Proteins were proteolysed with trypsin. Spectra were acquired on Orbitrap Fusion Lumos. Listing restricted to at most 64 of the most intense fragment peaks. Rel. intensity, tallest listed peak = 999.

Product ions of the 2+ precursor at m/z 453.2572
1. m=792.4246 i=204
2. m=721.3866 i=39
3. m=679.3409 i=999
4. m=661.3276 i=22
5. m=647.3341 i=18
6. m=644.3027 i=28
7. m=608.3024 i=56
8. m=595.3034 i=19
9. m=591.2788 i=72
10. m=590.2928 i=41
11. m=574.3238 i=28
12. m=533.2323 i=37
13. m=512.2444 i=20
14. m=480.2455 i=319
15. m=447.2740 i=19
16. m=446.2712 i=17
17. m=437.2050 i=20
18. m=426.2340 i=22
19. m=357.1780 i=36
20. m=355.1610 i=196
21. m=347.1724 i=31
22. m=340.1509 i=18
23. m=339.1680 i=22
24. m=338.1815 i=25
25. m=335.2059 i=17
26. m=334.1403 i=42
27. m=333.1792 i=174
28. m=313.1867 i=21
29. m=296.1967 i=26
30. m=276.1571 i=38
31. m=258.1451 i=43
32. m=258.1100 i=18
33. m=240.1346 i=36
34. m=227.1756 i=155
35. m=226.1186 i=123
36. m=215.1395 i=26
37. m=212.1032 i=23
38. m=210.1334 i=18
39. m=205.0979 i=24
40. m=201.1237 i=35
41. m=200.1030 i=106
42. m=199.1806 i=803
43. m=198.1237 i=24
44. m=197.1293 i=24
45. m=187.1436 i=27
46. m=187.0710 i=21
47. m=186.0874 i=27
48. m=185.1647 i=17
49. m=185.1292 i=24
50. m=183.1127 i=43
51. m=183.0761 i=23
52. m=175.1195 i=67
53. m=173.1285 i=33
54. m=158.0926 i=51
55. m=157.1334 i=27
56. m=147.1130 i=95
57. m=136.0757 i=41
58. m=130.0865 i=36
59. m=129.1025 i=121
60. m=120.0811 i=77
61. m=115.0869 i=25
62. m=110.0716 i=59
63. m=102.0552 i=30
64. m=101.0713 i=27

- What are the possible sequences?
  LIAQFGEK (confidence 99%)

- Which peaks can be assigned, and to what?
  y6	679.3409
a2	199.1806
y4	480.2455
y7	792.4246
y3	333.1792
b2	227.1756
y1-H2O	129.1025
internal AQ	200.1030
y1	147.1130
imm. F	120.0811
y5-NH3	591.2788
y5	608.3024
y2-H2O	258.1451
internal FGE	334.1403
y5-H2O	590.2928
y2	276.1571
y1-NH3	130.0865
internal AQF	347.1724
imm. E	102.0552
internal IA-CO	157.1334
imm. Q	101.0713
internal IA	185.1292
internal FG	205.0979
y6-H2O	661.3276
internal IAQ	313.1867
internal GE	187.0710

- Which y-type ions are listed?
  y1, y2, y3, y4, y5, y6 and y7.

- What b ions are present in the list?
  b2.

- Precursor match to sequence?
  With a calculated m/z of 453.2582, the error comes to -2.2 ppm.